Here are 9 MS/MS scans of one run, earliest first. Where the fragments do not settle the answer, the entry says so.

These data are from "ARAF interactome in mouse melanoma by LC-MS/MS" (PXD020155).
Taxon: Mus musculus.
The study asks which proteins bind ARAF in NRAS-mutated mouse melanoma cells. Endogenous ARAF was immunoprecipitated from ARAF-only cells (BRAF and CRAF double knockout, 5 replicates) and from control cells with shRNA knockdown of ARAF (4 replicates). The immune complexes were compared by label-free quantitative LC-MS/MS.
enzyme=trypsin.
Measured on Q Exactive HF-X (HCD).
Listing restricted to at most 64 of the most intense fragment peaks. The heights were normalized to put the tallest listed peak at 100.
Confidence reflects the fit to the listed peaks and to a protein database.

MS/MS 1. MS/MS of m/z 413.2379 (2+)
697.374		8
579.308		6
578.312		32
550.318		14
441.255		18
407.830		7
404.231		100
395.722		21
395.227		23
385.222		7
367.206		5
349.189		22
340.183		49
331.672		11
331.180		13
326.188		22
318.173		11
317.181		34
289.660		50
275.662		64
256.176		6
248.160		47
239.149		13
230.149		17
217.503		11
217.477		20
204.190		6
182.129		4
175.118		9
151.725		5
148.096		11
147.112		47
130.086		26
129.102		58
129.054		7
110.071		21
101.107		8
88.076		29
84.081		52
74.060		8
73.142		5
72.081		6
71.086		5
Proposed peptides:
  VRGQHTK: possible, 60%
Explained peaks: 72.08 immonium V | 74.06 immonium T | 84.08 immonium K-NH3 | 101.11 immonium K | 110.07 immonium H | 129.10 y1-H2O | 130.09 y1-NH3 | 147.11 y1 | 230.15 y2-H2O | 239.15 b2-NH3 | 248.16 y2 | 256.18 b2 | 289.66 b5²⁺ | 331.18 b6-H2O²⁺ | 331.67 b6-NH3²⁺ | 340.18 b6²⁺ | 367.21 y3-H2O | 385.22 y3 | 404.23 parent-H2O²⁺ | 441.26 b4 | 550.32 a5 | 578.31 b5

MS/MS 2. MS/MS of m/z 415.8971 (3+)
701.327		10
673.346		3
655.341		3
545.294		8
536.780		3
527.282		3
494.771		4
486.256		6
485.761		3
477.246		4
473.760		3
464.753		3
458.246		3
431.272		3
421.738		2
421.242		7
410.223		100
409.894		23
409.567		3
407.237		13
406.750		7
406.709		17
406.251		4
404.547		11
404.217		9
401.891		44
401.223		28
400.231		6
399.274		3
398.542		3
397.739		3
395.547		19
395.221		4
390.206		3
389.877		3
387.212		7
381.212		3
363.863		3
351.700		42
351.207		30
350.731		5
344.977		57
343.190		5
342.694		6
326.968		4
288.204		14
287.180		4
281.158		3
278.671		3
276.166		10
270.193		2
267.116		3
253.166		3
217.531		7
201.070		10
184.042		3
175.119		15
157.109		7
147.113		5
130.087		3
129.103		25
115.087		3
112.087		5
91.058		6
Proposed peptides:
  KELDGLLSNTR: unlikely, 30%
Explained peaks: 112.09 immonium R-NH3 | 157.11 y1-H2O | 175.12 y1 | 276.17 y2 | 390.21 y3 | 409.89 parent-H2O³⁺ | 410.22 parent-NH3³⁺ | 477.25 y4 | 485.76 b9²⁺ | 486.26 b4 | 494.77 y9²⁺ | 527.28 b10-H2O²⁺

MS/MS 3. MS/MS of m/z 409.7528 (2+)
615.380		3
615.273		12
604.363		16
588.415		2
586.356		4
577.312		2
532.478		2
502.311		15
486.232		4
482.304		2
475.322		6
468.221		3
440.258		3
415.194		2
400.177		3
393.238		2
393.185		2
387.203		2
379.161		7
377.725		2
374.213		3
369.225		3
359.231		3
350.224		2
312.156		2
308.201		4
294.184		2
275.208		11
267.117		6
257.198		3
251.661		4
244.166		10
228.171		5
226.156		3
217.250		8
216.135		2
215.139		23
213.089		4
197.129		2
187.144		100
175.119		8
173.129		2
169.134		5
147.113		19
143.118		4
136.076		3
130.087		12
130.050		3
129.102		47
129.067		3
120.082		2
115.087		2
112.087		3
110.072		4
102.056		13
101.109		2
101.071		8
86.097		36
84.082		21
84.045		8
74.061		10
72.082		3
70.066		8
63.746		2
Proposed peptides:
  TLETVKK: probable, 85%
Modifications: none
Precursor error: +0.2 ppm
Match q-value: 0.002
Explained peaks: 72.08 immonium V | 74.06 a1 | 84.05 immonium E-H2O | 84.08 immonium K-NH3 | 86.10 immonium L/I | 101.11 immonium K | 102.06 immonium E | 129.10 y1-H2O | 130.09 y1-NH3 | 147.11 y1 | 187.14 a2 | 197.13 b2-H2O | 215.14 b2 | 228.17 int(VK) | 257.20 y2-H2O | 275.21 y2 | 350.22 y6-H2O²⁺ | 359.23 y6²⁺ | 475.32 y4 | 586.36 y5-H2O | 604.36 y5
Apparently also in the isolation window: EREAELGARAK [z=3] - 415.19 b3 | 486.23 b4 | 502.31 y5 | 615.27 b5

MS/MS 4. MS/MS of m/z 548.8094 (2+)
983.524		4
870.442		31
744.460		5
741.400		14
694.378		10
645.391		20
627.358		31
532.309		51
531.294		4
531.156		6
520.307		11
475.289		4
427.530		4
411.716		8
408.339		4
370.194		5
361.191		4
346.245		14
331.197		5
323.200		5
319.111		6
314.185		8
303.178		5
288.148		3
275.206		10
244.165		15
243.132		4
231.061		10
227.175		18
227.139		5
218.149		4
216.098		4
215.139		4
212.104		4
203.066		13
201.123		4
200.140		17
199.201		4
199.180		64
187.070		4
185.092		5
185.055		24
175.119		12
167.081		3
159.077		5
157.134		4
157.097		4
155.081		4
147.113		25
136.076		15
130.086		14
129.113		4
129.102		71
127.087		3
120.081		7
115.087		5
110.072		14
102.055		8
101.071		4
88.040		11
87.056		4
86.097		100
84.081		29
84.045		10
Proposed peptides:
  IIENPNIQR: probable, 85%
Modifications: none
Precursor error: +0.5 ppm
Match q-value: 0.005
Explained peaks: 84.05 immonium E-H2O | 86.10 immonium L/I | 87.06 immonium N | 101.07 immonium Q | 102.06 immonium E | 129.11 immonium R | 175.12 y1 | 199.18 a2 | 227.18 b2 | 303.18 y2 | 314.19 y5²⁺ | 627.36 y5 | 741.40 y6 | 870.44 y7 | 983.52 y8

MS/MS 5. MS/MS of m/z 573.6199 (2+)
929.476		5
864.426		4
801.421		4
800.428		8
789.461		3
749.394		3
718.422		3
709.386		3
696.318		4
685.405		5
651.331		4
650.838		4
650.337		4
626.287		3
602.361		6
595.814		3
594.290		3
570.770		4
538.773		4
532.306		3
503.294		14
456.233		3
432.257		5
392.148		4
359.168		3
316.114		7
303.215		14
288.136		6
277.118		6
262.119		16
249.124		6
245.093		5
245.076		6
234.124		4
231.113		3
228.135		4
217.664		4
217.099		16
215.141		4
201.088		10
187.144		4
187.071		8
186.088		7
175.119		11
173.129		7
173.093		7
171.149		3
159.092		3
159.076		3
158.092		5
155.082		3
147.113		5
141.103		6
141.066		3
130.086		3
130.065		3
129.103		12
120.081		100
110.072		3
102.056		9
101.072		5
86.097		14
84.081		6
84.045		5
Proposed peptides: not identified
Seems to contain ions of: FNADEFEDM[Oxidation]VAEKR [z=3] - 175.12 y1 | 262.12 b2 | 303.22 y2 | 432.26 y3 | 503.29 y4 | 602.36 y5 | 749.39 y6 | 864.43 y7

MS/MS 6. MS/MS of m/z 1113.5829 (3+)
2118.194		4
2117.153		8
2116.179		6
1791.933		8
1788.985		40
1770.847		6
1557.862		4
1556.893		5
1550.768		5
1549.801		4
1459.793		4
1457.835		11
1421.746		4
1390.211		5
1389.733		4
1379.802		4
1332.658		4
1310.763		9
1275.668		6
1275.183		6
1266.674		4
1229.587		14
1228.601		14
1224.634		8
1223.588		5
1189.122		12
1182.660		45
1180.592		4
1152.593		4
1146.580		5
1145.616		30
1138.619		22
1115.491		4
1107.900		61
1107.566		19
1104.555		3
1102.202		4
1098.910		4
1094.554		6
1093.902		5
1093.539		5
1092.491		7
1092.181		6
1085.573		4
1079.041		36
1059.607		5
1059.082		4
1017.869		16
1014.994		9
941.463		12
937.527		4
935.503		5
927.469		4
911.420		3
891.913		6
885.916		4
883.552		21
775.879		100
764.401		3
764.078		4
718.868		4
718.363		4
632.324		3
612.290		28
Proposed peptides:
  ASEPAGGPRREDIVDTMVFKPSDVLLVHFR: probable, 90%
Modifications: none
Precursor error: +0.8 ppm
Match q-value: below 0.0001
Explained peaks: 612.29 b12²⁺ | 718.36 b14²⁺ | 718.87 b14²⁺ M+1 | 775.88 b15²⁺ | 883.55 y7 | 891.91 b17²⁺ | 941.46 b18²⁺ | 1014.99 b19²⁺ | 1079.04 b20²⁺ | 1107.57 parent-H2O³⁺ | 1107.90 parent-NH3³⁺ | 1182.66 y10 | 1223.59 b12 | 1228.60 b23²⁺ | 1310.76 y11 | 1457.84 y12 | 1550.77 b15 | 1556.89 y13 | 1788.99 y15 | 2116.18 y18

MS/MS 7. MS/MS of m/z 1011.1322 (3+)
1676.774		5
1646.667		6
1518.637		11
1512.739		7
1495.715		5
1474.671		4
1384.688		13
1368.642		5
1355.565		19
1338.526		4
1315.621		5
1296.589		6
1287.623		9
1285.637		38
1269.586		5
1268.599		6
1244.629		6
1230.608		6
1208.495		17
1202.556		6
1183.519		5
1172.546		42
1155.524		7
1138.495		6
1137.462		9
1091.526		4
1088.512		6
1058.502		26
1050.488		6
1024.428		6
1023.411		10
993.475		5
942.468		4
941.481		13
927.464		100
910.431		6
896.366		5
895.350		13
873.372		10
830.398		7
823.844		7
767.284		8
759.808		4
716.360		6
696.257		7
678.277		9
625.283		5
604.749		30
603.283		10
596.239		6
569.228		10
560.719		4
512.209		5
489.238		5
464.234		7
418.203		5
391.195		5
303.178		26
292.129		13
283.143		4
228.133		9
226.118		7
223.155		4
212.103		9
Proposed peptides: unknown

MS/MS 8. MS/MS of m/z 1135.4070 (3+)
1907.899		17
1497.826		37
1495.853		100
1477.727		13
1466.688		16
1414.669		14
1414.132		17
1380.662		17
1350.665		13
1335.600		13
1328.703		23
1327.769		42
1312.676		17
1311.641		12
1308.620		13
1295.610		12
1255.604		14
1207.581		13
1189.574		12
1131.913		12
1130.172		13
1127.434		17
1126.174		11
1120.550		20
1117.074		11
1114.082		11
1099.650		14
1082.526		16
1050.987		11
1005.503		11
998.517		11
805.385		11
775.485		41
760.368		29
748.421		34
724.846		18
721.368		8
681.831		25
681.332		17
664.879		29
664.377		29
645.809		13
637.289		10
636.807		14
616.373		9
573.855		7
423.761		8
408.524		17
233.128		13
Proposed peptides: no reliable match

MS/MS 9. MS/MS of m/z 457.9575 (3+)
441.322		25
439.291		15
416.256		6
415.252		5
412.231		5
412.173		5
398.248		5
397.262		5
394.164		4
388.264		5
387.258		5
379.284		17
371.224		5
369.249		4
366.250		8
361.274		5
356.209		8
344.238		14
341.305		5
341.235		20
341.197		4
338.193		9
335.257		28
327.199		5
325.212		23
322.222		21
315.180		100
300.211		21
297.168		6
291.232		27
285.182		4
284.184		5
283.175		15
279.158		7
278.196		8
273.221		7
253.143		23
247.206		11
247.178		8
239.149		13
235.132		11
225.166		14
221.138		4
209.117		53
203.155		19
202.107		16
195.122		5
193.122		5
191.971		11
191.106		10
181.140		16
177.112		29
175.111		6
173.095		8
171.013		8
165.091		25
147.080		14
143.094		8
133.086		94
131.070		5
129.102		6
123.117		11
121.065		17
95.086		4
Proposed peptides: not identified